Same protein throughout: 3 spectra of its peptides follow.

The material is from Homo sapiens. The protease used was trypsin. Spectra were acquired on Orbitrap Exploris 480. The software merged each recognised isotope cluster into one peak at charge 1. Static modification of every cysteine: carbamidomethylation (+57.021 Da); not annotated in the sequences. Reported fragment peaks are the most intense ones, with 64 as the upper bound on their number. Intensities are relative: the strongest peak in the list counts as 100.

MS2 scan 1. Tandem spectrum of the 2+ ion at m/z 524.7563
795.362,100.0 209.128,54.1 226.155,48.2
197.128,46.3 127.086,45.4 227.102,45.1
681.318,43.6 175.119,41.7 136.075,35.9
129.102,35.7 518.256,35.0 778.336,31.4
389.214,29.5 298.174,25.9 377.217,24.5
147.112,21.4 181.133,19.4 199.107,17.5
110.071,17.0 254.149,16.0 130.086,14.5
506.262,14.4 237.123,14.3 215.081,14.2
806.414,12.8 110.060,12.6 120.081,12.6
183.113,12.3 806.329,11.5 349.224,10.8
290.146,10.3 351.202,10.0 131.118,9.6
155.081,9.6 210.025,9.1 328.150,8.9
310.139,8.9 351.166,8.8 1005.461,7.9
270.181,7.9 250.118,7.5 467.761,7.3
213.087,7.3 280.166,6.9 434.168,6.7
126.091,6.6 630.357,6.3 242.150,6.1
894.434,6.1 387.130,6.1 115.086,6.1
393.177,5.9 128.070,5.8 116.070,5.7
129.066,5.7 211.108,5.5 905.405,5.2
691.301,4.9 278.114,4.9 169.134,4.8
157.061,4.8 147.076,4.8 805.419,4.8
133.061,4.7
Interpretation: (+26.02)-QVNYEVDR
Match probability: 85%
Other contenders: nothing close
Peak annotations:
795.362,100.0[y6] 209.128,54.1[unassigned] 226.155,48.2[a2]
197.128,46.3[unassigned] 127.086,45.4[a1] 227.102,45.1[unassigned]
681.318,43.6[y5] 175.119,41.7[y1] 136.075,35.9[imm. Y]
129.102,35.7[unassigned] 518.256,35.0[y4] 778.336,31.4[y6-NH3]
389.214,29.5[y3] 298.174,25.9[unassigned] 377.217,24.5[unassigned]
147.112,21.4[unassigned] 181.133,19.4[unassigned] 199.107,17.5[unassigned]
110.071,17.0[unassigned] 254.149,16.0[b2] 130.086,14.5[unassigned]
506.262,14.4[unassigned] 237.123,14.3[b2-NH3] 215.081,14.2[unassigned]
806.414,12.8[unassigned] 110.060,12.6[unassigned] 120.081,12.6[unassigned]
183.113,12.3[unassigned] 806.329,11.5[unassigned] 349.224,10.8[unassigned]
290.146,10.3[y2] 351.202,10.0[unassigned] 131.118,9.6[unassigned]
155.081,9.6[b1] 210.025,9.1[unassigned] 328.150,8.9[unassigned]
310.139,8.9[unassigned] 351.166,8.8[b3-NH3] 1005.461,7.9[unassigned]
270.181,7.9[unassigned] 250.118,7.5[internal NY-CO] 467.761,7.3[unassigned]
213.087,7.3[unassigned] 280.166,6.9[unassigned] 434.168,6.7[unassigned]
126.091,6.6[unassigned] 630.357,6.3[unassigned] 242.150,6.1[unassigned]
894.434,6.1[y7] 387.130,6.1[unassigned] 115.086,6.1[unassigned]
393.177,5.9[unassigned] 128.070,5.8[unassigned] 116.070,5.7[unassigned]
129.066,5.7[unassigned] 211.108,5.5[unassigned] 905.405,5.2[unassigned]
691.301,4.9[unassigned] 278.114,4.9[internal NY] 169.134,4.8[unassigned]
157.061,4.8[unassigned] 147.076,4.8[unassigned] 805.419,4.8[unassigned]
133.061,4.7[unassigned]

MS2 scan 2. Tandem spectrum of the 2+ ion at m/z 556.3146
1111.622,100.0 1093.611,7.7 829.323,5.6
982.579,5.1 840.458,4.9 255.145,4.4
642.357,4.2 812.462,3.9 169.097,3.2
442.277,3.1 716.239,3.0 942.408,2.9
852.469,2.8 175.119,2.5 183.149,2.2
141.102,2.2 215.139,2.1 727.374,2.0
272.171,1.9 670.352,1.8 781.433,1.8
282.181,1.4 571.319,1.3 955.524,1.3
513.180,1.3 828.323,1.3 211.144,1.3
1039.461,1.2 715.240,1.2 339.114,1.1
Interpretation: ELARAEGIPR
Match probability: 99%
Other contenders: nothing close
Peak annotations:
1111.622,100.0[prec] 1093.611,7.7[unassigned] 829.323,5.6[unassigned]
982.579,5.1[y9] 840.458,4.9[b8] 255.145,4.4[y2-NH3]
642.357,4.2[y6] 812.462,3.9[a8] 169.097,3.2[unassigned]
442.277,3.1[y4] 716.239,3.0[unassigned] 942.408,2.9[unassigned]
852.469,2.8[y8-NH3] 175.119,2.5[y1] 183.149,2.2[unassigned]
141.102,2.2[unassigned] 215.139,2.1[a2] 727.374,2.0[b7]
272.171,1.9[y2] 670.352,1.8[b6] 781.433,1.8[y7-NH3]
282.181,1.4[unassigned] 571.319,1.3[y5] 955.524,1.3[unassigned]
513.180,1.3[unassigned] 828.323,1.3[unassigned] 211.144,1.3[unassigned]
1039.461,1.2[unassigned] 715.240,1.2[unassigned] 339.114,1.1[unassigned]

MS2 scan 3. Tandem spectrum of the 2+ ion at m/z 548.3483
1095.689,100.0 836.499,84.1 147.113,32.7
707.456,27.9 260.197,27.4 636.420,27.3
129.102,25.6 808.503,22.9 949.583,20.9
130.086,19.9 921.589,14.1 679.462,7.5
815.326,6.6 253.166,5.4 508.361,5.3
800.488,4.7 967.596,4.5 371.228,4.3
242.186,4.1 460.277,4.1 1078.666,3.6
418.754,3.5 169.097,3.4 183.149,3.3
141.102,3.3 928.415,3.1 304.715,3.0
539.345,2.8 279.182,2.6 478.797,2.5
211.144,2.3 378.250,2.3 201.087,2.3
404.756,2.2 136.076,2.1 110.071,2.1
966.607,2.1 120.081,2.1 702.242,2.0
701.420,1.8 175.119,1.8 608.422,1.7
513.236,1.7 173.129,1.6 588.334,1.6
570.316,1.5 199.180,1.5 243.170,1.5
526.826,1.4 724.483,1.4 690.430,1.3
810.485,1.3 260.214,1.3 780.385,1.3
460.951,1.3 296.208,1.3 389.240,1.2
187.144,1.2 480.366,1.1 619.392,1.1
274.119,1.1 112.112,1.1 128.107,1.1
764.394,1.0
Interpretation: (+26.02)-LRVLQAELK
Match probability: 90%
Other contenders: nothing close
Peak annotations:
1095.689,100.0[prec] 836.499,84.1[b7] 147.113,32.7[y1]
707.456,27.9[b6] 260.197,27.4[y2] 636.420,27.3[b5]
129.102,25.6[y1-H2O] 808.503,22.9[a7] 949.583,20.9[b8]
130.086,19.9[y1-NH3] 921.589,14.1[a8] 679.462,7.5[a6]
815.326,6.6[unassigned] 253.166,5.4[unassigned] 508.361,5.3[b4]
800.488,4.7[y7] 967.596,4.5[unassigned] 371.228,4.3[y3-H2O]
242.186,4.1[y2-H2O] 460.277,4.1[y4] 1078.666,3.6[unassigned]
418.754,3.5[b7 2+] 169.097,3.4[unassigned] 183.149,3.3[unassigned]
141.102,3.3[unassigned] 928.415,3.1[unassigned] 304.715,3.0[unassigned]
539.345,2.8[prec-H2O 2+] 279.182,2.6[b2-NH3] 478.797,2.5[y8 2+]
211.144,2.3[unassigned] 378.250,2.3[b3-NH3] 201.087,2.3[internal AE]
404.756,2.2[unassigned] 136.076,2.1[unassigned] 110.071,2.1[unassigned]
966.607,2.1[unassigned] 120.081,2.1[unassigned] 702.242,2.0[unassigned]
701.420,1.8[y6] 175.119,1.8[unassigned] 608.422,1.7[a5]
513.236,1.7[unassigned] 173.129,1.6[unassigned] 588.334,1.6[y5]
570.316,1.5[unassigned] 199.180,1.5[unassigned] 243.170,1.5[y2-NH3]
526.826,1.4[unassigned] 724.483,1.4[unassigned] 690.430,1.3[b6-NH3]
810.485,1.3[unassigned] 260.214,1.3[unassigned] 780.385,1.3[unassigned]
460.951,1.3[unassigned] 296.208,1.3[b2] 389.240,1.2[y3]
187.144,1.2[unassigned] 480.366,1.1[a4] 619.392,1.1[b5-NH3]
274.119,1.1[unassigned] 112.112,1.1[a1] 128.107,1.1[unassigned]
764.394,1.0[unassigned]

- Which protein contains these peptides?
  Acetyl-CoA carboxylase 1 (ACACA, Q13085).